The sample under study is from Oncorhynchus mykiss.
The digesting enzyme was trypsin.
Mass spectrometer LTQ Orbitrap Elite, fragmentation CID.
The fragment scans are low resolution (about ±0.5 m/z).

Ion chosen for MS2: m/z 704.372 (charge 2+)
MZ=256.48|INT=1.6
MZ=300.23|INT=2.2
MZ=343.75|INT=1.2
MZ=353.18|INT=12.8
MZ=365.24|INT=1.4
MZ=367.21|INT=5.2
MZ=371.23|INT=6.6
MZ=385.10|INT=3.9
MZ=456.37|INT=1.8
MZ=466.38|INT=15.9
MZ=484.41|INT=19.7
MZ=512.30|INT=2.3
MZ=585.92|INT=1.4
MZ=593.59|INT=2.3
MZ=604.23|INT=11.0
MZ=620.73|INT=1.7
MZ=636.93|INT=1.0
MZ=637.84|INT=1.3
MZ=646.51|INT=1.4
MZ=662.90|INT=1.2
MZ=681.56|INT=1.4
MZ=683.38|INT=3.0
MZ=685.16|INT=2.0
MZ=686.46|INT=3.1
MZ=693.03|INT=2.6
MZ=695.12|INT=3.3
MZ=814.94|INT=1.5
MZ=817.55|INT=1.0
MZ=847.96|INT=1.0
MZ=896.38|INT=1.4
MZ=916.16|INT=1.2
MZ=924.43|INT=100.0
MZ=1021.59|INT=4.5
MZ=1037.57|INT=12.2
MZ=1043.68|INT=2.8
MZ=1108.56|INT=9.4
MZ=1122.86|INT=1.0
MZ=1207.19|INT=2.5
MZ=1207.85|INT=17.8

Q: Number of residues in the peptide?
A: 12 amino acid residues.

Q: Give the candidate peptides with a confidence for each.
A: TVVAIPWEFSMK
How sure: secure

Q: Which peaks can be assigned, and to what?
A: 365.24 (y3), 512.30 (y4), 924.43 (y7), 1037.57 (y8), 1108.56 (y9), 1207.85 (y10), 604.23 (y10^2), 300.23 (b3), 371.23 (b4), 484.41 (b5), 1043.68 (b9), 353.18 (b4-18), 466.38 (b5-18)

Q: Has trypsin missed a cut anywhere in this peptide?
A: No missed cleavages.

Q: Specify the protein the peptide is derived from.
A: Vitellogenin 3, phosvitinless (vtg3, A0A8C7M1J7), residues 874 to 885 (shared; other genes: 2).

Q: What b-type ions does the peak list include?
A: b3, b4, b5 and b9.

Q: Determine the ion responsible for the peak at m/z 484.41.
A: At m/z 484.41: b5, corresponding to the first 5 residues (TVVAI), charge 1+.